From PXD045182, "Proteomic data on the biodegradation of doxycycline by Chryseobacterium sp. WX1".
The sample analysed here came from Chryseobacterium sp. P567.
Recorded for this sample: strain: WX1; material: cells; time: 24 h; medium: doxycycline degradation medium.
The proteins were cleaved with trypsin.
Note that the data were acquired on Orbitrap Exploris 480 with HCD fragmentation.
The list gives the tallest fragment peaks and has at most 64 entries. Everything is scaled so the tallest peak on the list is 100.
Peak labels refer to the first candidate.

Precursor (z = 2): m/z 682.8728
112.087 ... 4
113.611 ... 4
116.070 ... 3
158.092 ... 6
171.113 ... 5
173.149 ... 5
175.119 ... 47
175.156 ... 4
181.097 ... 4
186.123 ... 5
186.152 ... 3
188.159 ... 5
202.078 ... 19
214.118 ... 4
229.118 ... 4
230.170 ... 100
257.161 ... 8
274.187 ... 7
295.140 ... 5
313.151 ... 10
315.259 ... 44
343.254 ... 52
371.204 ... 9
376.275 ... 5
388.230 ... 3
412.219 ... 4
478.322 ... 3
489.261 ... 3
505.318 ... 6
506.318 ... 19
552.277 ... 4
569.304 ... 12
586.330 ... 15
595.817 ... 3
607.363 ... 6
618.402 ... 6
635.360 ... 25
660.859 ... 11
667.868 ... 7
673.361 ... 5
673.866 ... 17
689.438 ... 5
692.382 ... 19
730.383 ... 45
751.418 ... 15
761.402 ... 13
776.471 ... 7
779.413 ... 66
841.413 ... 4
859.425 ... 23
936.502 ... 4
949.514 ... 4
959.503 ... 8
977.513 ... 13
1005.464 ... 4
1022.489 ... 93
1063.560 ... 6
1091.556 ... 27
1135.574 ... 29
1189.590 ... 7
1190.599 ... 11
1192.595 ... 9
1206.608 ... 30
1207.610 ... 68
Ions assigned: 112.087 is immonium R-NH3, 158.092 is y1-NH3, 175.119 is y1, 186.123 is internal NV-CO, 214.118 is internal NV, 230.170 is whole tag, 257.161 is y2-NH3, 274.187 is y2, 295.140 is internal PTN-H2O, 313.151 is internal PTN, 315.259 is a1, 343.254 is b1, 371.204 is y3-NH3, 388.230 is y3, 412.219 is internal PTNV, 478.322 is a2, 506.318 is b2, 569.304 is y5-NH3, 586.330 is y5, 607.363 is a3, 635.360 is b3, 673.361 is y6, 673.866 is precursor-H2O++, 692.382 is b4, 730.383 is y7, 751.418 is a5, 761.402 is b5-H2O, 779.413 is b5, 841.413 is y8-H2O, 859.425 is y8, 949.514 is a7, 959.503 is b7-H2O, 977.513 is b7, 1005.464 is y9-NH3, 1022.489 is y9, 1063.560 is a8, 1091.556 is b8
Proposed peptide: (tmt)-IYEGSPTNVR
Confidence in the match: very strong, 99%
Mods: a TMT 6/10/11-plex tag on the N-terminus | Elemental formula: C57[13C]4H98N15[15N]O19 | Calculated monoisotopic mass: 1363.7299 Da | Precursor error: +0.9 ppm